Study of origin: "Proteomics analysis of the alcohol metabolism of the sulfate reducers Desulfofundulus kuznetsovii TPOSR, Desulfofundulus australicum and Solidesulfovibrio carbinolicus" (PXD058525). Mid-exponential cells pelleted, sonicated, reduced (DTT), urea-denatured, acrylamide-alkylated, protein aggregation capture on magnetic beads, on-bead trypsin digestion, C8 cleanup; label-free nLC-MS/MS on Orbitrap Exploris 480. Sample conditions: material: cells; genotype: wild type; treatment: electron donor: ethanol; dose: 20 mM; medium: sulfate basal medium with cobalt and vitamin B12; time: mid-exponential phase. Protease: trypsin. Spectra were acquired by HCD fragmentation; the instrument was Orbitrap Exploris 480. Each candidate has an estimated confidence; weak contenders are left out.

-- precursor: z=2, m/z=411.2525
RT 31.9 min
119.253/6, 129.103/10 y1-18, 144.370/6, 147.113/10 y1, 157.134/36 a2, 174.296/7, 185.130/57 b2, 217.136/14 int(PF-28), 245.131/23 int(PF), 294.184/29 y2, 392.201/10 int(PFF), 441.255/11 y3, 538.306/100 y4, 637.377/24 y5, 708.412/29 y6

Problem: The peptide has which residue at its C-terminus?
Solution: The residue is lysine (K).

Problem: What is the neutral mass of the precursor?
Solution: 820.490 Da, where the mass equals 2 times (m/z − 1.00728).

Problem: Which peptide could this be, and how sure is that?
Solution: LAVPFFK
Probability: 0.99